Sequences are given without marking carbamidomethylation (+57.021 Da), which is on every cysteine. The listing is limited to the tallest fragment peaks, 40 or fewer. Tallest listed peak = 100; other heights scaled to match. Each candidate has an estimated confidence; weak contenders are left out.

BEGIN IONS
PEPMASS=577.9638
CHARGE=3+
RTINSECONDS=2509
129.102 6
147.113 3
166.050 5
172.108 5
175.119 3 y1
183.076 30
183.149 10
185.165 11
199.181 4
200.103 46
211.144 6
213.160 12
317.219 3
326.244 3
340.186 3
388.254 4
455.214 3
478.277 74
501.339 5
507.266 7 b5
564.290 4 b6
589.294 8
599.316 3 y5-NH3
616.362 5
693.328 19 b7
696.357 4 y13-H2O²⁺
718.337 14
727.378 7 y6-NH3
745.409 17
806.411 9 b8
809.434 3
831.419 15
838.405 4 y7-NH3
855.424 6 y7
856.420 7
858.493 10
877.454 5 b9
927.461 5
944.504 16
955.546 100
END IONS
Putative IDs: {"HGQALGELAE[-18.0106]QLEQAR": "unlikely"}
Precursor neutral mass: 1730.870 Da

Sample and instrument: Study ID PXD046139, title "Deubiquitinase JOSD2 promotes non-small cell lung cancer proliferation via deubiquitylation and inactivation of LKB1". Organism of origin: Homo sapiens. Sample details: material: cell lysate affinity pull-down. Digestion of the proteins employed trypsin. Measured on Q Exactive Plus (HCD).